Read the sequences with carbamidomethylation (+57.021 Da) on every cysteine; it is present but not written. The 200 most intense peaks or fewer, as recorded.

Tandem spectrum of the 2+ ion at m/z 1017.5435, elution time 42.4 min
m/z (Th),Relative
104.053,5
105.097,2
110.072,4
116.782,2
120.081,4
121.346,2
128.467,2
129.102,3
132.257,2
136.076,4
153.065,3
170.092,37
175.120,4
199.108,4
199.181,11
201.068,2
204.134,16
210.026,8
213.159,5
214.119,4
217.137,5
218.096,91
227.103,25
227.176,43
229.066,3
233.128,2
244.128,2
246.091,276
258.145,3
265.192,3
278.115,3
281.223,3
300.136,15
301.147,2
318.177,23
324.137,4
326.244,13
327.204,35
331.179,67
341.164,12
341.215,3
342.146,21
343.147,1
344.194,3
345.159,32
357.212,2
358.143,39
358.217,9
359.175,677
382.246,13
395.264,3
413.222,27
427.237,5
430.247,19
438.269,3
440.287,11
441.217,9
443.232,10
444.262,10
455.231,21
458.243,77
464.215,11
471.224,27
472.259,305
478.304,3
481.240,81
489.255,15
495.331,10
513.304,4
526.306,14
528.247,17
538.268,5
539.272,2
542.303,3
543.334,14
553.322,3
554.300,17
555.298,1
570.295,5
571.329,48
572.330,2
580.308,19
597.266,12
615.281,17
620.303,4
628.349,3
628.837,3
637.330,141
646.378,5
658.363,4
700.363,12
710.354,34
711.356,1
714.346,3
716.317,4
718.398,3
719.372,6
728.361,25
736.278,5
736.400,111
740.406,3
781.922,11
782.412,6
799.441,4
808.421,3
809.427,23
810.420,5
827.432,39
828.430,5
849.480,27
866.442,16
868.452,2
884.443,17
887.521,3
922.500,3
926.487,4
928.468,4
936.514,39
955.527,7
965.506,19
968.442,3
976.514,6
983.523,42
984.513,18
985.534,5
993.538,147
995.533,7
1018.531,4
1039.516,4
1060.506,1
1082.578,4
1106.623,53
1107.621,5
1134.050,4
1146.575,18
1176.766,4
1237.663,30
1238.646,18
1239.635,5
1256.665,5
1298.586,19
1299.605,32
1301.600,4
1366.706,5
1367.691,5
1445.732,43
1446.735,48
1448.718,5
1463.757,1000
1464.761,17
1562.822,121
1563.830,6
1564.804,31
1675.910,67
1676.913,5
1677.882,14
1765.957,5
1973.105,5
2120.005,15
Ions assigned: 204.13 = y2; 318.18 = y3; 481.24 = y4; 580.31 = y5; 637.33 = y6; 736.40 = y7; 849.48 = y8; 936.51 = y9; 993.54 = y10; 1106.62 = y11; 1237.66 = y12; 1366.71 = y13; 1463.76 = y14; 1562.82 = y15; 781.92 = y15++; 1675.91 = y16; 246.09 = b2; 359.18 = b3; 472.26 = b4; 571.33 = b5; 928.47 = b8; 129.10 = y1-H2O; 301.15 = y3-NH3; 464.22 = y4-NH3; 620.30 = y6-NH3; 719.37 = y7-NH3; 976.51 = y10-NH3; 1446.74 = y14-NH3; 229.07 = b2-NH3; 341.16 = b3-H2O; 342.15 = b3-NH3; 455.23 = b4-NH3; 553.32 = b5-H2O; 554.30 = b5-NH3; 218.10 = a2; 331.18 = a3; 444.26 = a4; 543.33 = a5; 199.11 = internal PE-CO; 199.18 = internal II-CO; 213.16 = internal IV; 227.10 = internal PE; 227.18 = internal II; 258.15 = internal IGS; 278.12 = internal YN; 326.24 = internal IIV; 357.21 = internal GSIV; 358.14 = internal PEM; 358.22 = internal MII; 471.22 = internal PEMI; 528.25 = internal PEMIG; 615.28 = internal PEMIGS; 104.05 = imm(M); 136.08 = imm(Y); 343.15 = b3-NH3 M+1; 555.30 = b5-NH3 M+1; 572.33 = b5 M+1; 1107.62 = y11 M+1; 1464.76 = y14 M+1; 1563.83 = y15 M+1; 1676.91 = y16 M+1
Likeliest peptide: NMIIVPEMIGSIVGVYNGK
Reliability: confident
Other candidates: none
Cleavages seen: 16 of 18 | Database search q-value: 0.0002 | Species: Acanthamoeba castellanii | Observed mass: 2033.072 Da

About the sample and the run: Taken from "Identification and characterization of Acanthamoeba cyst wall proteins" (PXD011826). Taxon: Acanthamoeba castellanii str. Neff. The sample: strain: Neff; material: purified mature cyst walls. Digestion enzyme: trypsin.